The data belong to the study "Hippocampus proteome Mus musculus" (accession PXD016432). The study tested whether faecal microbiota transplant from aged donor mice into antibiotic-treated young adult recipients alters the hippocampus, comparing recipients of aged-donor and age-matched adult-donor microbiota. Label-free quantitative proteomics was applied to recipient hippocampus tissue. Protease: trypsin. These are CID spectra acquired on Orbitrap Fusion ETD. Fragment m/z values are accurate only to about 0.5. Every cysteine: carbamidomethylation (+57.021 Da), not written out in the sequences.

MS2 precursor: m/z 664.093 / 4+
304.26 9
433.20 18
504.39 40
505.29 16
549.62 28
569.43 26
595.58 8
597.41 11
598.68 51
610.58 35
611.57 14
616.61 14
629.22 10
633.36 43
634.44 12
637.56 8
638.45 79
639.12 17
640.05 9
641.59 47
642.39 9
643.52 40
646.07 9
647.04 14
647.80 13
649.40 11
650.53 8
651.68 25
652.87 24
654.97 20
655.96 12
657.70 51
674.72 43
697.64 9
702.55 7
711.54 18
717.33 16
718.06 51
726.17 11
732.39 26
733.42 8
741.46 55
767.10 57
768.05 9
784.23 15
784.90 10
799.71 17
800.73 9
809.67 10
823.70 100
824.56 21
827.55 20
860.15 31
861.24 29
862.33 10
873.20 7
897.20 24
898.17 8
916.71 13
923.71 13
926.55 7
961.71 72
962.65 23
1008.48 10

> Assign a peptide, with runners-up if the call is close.
1) TSDHRPVVALIDIDIFEVEAEER [0.99]

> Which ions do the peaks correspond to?
y2 or b3 (304.26); y3 (433.20); y4 (504.39); y4 13C (505.29); b11²⁺ (595.58); b5 (597.41); b16³⁺ (598.68); y5 (633.36); y5 13C (634.44); b17³⁺ (641.59); b18³⁺ (674.72); y6 (732.39); y6 13C (733.42); b20³⁺ (741.46); b14²⁺ (767.10); b15²⁺ (823.70); b16²⁺ (897.20); b17²⁺ (961.71); y8 (1008.48)